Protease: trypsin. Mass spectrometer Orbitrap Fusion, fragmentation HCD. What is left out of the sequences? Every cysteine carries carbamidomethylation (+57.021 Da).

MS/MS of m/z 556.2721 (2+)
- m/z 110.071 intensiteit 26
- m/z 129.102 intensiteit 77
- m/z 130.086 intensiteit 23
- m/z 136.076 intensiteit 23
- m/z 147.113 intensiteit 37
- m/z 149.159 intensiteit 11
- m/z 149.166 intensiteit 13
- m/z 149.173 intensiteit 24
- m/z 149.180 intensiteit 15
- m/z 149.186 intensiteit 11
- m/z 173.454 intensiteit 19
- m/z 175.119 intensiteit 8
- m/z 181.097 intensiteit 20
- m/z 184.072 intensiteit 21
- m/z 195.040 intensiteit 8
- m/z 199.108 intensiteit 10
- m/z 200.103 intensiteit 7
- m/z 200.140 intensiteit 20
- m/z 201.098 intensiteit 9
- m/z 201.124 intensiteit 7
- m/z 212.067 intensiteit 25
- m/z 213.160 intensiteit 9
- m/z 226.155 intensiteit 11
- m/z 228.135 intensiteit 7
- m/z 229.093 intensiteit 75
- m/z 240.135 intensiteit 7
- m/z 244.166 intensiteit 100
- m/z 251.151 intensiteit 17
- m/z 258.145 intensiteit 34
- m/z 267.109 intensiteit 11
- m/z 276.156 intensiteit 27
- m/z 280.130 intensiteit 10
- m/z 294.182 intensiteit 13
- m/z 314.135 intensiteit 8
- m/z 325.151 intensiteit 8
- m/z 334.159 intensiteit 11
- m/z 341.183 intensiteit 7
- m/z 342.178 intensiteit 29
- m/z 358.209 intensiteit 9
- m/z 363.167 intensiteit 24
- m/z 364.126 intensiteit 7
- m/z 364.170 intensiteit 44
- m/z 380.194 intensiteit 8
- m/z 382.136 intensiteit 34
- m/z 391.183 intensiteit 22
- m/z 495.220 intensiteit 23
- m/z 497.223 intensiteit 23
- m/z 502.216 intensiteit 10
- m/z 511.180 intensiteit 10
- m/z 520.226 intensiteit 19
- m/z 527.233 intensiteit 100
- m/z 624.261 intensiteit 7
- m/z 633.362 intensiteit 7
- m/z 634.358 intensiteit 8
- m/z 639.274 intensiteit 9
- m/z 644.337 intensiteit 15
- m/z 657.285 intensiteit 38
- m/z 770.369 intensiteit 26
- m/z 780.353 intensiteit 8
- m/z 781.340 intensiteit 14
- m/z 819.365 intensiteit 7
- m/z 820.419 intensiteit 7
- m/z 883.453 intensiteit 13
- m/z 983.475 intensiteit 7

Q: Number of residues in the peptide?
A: Length: 9 residues.

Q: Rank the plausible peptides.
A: NNIIHEN[+0.9840]EK
Estimated confidence: very strong, 99%

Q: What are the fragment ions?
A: 110.071 (immonium H), 129.102 (y1-H2O), 130.086 (y1-NH3), 147.113 (y1), 201.098 (a2), 212.067 (b2-NH3), 229.093 (b2), 258.145 (y2-H2O), 276.156 (y2), 325.151 (b3-NH3), 342.178 (b3), 364.126 (int(HEN[+0.9840]-H2O)), 380.194 (int(IHE)), 382.136 (int(HEN[+0.9840])), 391.183 (y3), 495.220 (int(IHEN[+0.9840])), 502.216 (y4-H2O), 511.180 (int(HEN[+0.9840]E)), 520.226 (y4), 639.274 (y5-H2O), 657.285 (y5), 770.369 (y6), 819.365 (b7-NH3), 883.453 (y7)

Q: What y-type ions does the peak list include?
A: y1, y2, y3, y4, y5, y6 and y7.